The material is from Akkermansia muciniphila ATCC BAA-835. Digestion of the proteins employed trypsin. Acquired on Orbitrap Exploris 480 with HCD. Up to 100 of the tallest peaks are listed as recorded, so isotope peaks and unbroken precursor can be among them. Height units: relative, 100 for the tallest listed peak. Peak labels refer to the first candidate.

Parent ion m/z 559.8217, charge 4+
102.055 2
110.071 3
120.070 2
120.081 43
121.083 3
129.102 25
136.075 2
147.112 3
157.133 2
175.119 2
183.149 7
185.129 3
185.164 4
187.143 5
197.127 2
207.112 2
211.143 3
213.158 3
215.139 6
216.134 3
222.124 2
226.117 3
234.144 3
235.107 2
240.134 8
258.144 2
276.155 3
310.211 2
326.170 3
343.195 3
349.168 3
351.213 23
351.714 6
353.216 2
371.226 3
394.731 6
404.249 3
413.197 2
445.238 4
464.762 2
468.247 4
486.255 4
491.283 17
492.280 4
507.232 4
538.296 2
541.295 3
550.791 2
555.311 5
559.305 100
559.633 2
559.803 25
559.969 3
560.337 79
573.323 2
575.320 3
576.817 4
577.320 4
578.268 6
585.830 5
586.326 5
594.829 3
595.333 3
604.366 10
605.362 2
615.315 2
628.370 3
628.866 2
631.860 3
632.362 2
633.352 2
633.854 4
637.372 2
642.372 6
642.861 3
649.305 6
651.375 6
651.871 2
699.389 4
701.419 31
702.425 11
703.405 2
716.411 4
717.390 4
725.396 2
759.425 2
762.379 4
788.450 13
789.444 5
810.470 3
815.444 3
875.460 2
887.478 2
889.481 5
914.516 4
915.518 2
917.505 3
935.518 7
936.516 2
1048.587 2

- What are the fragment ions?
  a1 at 102.055; imm(F) at 120.081; imm(F) isotope at 121.083; y1-H2O at 129.102; y1 at 147.112; internal PI-CO at 183.149; internal VL-CO at 185.164; internal LT-CO at 187.143; internal LT-H2O at 197.127; internal FS-CO at 207.112; internal PI at 211.143; internal VL at 213.158; internal LT at 215.139; internal SK at 216.134; internal FS at 235.107; b2-H2O at 240.134; b2 at 258.144; y2 at 276.155; y6 2+ at 351.213; y6 2+ isotope at 351.714; b3-H2O at 353.216; b3 at 371.226; y7 2+ at 394.731; y3 at 404.249; b4-H2O at 468.247; b4 at 486.255; y4 at 491.283; precursor-H2O 4+ at 555.311; y10 2+ at 575.320; b10-H2O 2+ at 585.830; b10-H2O 2+ isotope at 586.326; b10 2+ at 594.829; b10 2+ isotope at 595.333; y5 at 604.366; b5-H2O at 615.315; y11 2+ at 631.860; y11 2+ isotope at 632.362; b11-H2O 2+ at 642.372; b11-NH3 2+ at 642.861; b11 2+ at 651.375; b11 2+ isotope at 651.871; y6 at 701.419; y6 isotope at 702.425; b13-H2O 2+ at 759.425; y7 at 788.450; b7 at 875.460; y8-H2O at 917.505; y8 at 935.518; y8 isotope at 936.516; y9 at 1048.587

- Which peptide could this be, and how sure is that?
  EKLDFNKVLTLFSPISKEK (confident)